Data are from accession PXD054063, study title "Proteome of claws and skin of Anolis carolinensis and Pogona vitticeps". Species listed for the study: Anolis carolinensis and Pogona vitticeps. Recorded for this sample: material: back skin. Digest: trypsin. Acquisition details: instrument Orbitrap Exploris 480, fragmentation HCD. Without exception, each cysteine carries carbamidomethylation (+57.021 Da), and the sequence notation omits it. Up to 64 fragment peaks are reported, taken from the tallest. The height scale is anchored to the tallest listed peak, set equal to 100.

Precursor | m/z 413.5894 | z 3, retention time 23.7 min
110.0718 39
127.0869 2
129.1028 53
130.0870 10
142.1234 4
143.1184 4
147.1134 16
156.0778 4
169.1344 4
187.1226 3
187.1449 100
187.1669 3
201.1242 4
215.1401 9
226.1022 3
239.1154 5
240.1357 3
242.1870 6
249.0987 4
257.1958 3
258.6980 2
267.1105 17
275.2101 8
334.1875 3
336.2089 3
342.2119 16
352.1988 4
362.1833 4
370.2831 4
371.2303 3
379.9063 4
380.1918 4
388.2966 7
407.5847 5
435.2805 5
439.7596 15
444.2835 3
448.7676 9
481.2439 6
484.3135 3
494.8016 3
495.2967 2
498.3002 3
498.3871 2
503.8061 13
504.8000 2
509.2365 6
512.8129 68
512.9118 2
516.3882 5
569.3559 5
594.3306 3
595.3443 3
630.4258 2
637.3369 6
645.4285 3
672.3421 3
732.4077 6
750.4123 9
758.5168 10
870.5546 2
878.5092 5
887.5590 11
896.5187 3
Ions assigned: a2 = 187.1449 | y8^2+ = 512.8129 | y1-H2O = 129.1028 | imm. H = 110.0718 | internal HE = 267.1105 | y8^3+ = 342.2119 | y1 = 147.1134 | y8-H2O^2+ = 503.8061 | y7 = 887.5590 | y1-NH3 = 130.0870 | y6 = 758.5168 | b2 = 215.1401 | y2 = 275.2101 | y3 = 388.2966 | b4 = 481.2439 | internal HELE = 509.2365 | internal KL = 242.1870 | y4 = 516.3882 | y9^2+ = 569.3559 | internal HE-CO = 239.1154 | y7-H2O^2+ = 435.2805 | precursor-H2O^3+ = 407.5847 | b3 = 352.1988 | y9^3+ = 379.9063 | internal HE-H2O = 249.0987 | internal IHE-H2O = 362.1833 | internal IHE = 380.1918 | y3-H2O = 370.2831 | y5 = 645.4285 | internal LEKL = 484.3135 | b5 = 594.3306 | internal LEK = 371.2303 | y2-H2O = 257.1958 | b3-H2O = 334.1875 | y7^2+ = 444.2835 | y4^2+ = 258.6980
Best candidate: TIHELEKLKK
Probability correct: 0.99
Mods: none; Formula: C56H99N15O16; Calculated monoisotopic mass: 1237.7394 Da; Mass error: +5.6 ppm; Share of listed intensity explained: 80%; Cleavages seen: 9 of 9; Order taken from the database: none